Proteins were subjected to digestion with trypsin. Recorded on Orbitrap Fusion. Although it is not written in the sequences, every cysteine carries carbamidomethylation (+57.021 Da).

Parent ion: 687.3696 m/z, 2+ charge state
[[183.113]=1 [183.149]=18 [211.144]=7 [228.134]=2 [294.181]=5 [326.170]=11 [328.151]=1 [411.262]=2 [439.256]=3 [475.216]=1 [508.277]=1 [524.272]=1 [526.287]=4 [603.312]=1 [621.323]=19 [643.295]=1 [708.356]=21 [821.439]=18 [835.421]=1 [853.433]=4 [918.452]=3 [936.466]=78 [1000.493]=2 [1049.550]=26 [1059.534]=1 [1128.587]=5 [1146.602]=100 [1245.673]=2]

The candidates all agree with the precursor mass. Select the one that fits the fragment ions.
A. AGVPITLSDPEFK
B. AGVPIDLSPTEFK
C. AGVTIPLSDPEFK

Candidate B: AGVPIDLSPTEFK.

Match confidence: 99%
Explained peaks:
  294.18 y2
  524.27 y4
  621.32 y5
  708.36 y6
  821.44 y7
  936.47 y8
  1049.55 y9
  1146.60 y10
  1245.67 y11
  228.13 b3
  603.31 y5-H2O
  918.45 y8-H2O
  1128.59 y10-H2O
  183.15 int(PI-CO)
  211.14 int(PI)
  326.17 int(PID)
  328.15 int(PTE)
  439.26 int(PIDL)
  475.22 int(PTEF)
  526.29 int(PIDLS)